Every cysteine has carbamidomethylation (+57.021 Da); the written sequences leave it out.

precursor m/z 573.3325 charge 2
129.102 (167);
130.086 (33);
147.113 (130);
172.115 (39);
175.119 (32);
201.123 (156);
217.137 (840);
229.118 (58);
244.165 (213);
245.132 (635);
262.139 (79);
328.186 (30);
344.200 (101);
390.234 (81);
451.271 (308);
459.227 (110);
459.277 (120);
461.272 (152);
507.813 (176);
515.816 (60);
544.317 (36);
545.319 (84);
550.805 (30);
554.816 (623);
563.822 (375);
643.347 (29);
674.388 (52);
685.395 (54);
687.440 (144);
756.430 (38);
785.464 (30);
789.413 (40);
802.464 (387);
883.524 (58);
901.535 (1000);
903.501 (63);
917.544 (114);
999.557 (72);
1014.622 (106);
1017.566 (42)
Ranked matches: {"MIVDLLAKDK": 0.99}
Chemical formula: C51H92N12O15S
Calculated monoisotopic mass: 1144.6526 Da
Mass error: -1.9 ppm
Matched intensity: 71%
Measured neutral mass: 1144.650 Da
Stretches of unproven order: none
Peak assignments:
- y1-H2O, 129.10
- y1-NH3, 130.09
- y1, 147.11
- internal DL-CO, 201.12
- a2, 217.14
- internal DL, 229.12
- b2, 245.13
- y2, 262.14
- internal IVD, 328.19
- b3, 344.20
- y3, 390.23
- y8²⁺, 451.27
- b4, 459.23
- y4, 461.27
- y9²⁺, 507.81
- b6, 685.40
- y6, 687.44
- b7, 756.43
- y7, 802.46
- y8-H2O, 883.52
- y8, 901.54
- b9, 999.56
- y9, 1014.62

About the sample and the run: The sample: run type: standard. Fragment ions were generated by HCD. These are synthetic peptides, not a digest.